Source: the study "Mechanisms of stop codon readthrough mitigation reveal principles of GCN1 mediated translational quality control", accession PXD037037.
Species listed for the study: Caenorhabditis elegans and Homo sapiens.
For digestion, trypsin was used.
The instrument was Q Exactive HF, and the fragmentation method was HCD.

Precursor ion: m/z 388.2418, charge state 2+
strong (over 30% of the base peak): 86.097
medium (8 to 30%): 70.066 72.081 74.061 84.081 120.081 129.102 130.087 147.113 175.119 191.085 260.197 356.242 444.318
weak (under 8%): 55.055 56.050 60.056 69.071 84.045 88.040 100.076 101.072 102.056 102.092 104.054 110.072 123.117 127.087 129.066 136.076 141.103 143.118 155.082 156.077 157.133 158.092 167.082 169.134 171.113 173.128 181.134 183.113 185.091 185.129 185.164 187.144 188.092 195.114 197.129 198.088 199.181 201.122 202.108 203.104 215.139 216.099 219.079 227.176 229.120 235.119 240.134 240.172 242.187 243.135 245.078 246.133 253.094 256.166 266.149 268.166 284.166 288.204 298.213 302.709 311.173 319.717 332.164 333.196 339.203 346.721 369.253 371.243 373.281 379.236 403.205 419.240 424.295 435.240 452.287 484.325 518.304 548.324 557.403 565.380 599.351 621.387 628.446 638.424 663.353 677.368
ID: M[Oxidation]ALAILK
Confidence: 0.99
Next best: -
Modifications: oxidation on M1; Theoretical neutral mass: 774.4673 Da; Precursor mass error: +2.2 ppm; Backbone bonds with an ion: 6 of 6; Protein match: Proteasome subunit alpha type-5 (pas-5, Q95008); Protein positions: 196-202; Measured neutral mass: 774.469 Da; Order taken from the database: none
What each peak is: 86.097: L/I immonium | 147.113: y1 | 129.102: y1-18 | 130.087: y1-17 | 356.242: precursor-64(2+) | 84.081: K-17 immonium | 260.197: y2 | 191.085: a2 | 444.318: y4 | 452.287: b5-64 | 339.203: b4-64 | 219.079: b2 | 373.281: y3 | 298.213: int LAI | 557.403: y5 | 268.166: b3-64 | 379.236: precursor-18(2+) | 256.166: int ALA | 332.164: b3 | 403.205: b4 | 628.446: y6 | 242.187: y2-18 | 155.082: b2-64 | 369.253: int ALAI | 104.054: M immonium